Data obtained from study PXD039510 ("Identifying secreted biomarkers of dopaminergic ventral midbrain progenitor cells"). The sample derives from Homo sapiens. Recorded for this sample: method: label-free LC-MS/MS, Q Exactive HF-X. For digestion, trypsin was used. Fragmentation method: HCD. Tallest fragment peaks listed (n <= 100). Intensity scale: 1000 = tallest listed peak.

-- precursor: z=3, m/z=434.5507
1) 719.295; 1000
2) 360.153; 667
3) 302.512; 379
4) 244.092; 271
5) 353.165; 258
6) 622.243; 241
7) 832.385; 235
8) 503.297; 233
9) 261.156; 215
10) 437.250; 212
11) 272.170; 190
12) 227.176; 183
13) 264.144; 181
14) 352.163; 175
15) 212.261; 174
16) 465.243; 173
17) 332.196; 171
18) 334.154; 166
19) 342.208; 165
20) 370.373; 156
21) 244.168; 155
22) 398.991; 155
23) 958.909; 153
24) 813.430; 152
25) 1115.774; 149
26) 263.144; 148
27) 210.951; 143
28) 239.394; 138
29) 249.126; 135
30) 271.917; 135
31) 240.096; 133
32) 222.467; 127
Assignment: GGEILIPC[+119.0041]QPR
Conf.: 0.90
PTMs: cysteinylation on C8; Formula: C54H92N16O17S2; Precursor mass error: +2.7 ppm; Matched intensity: 36%; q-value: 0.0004; Source protein: Contactin-2 (CNTN2, Q02246); Location: 433-443
Peak identities:
y2 272.170
y4 622.243
y5 719.295
y5^2 360.153
y6 832.385
b3 244.092